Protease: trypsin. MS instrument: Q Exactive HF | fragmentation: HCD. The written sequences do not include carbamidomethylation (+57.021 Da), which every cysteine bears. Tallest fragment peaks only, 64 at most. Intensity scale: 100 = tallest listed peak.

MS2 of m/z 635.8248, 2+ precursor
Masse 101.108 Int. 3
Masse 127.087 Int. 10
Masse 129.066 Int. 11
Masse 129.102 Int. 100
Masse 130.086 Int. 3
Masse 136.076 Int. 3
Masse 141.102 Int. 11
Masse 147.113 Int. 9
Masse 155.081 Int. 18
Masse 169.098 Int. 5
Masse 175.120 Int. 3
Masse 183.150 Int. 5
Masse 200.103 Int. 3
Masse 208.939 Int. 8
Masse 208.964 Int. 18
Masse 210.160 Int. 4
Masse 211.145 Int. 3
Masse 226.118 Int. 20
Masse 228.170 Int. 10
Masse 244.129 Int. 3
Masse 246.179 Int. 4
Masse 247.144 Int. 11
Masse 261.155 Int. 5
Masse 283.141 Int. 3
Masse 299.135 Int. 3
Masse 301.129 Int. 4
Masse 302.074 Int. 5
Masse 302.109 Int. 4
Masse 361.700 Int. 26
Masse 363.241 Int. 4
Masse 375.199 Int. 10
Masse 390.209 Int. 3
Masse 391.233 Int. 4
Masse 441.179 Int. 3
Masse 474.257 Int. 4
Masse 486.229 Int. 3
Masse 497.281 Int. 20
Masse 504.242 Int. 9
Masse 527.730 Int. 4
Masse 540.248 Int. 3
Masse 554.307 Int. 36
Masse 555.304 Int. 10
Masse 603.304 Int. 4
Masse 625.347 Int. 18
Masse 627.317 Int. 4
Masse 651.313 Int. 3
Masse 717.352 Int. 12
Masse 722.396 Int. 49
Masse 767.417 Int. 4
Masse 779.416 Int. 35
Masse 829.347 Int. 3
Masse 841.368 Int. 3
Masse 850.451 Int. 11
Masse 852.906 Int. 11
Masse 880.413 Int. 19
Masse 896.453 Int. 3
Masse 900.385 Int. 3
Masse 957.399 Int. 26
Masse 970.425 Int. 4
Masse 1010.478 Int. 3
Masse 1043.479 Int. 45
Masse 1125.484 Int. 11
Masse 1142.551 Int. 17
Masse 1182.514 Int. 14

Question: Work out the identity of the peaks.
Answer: {"a1": 101.108, "y1-18": 129.102, "y1-17": 130.086, "Y immonium": 136.076, "y1": 147.113, "b2-18": 210.160, "b2-17": 211.145, "b2": 228.170, "y2-17": 244.129, "y2": 261.155, "a3": 363.241, "y3": 375.199, "b3": 391.233, "internal YYN": 441.179, "y4-18": 486.229, "y4": 504.242, "internal VYYN": 540.248, "y5": 603.304, "parent-17^2": 627.317, "b5-17": 651.313, "y6": 717.352, "b6": 767.417, "y7": 880.413, "b7": 896.453, "b8": 1010.478, "y8": 1043.479, "y9": 1142.551}

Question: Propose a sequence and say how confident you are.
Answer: KVYYNVENNK (99%)

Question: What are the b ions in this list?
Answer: b2, b3, b6, b7 and b8.

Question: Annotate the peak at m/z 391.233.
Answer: m/z 391.233 corresponds to b3, i.e. the first 3 residues (KVY), charge 1+.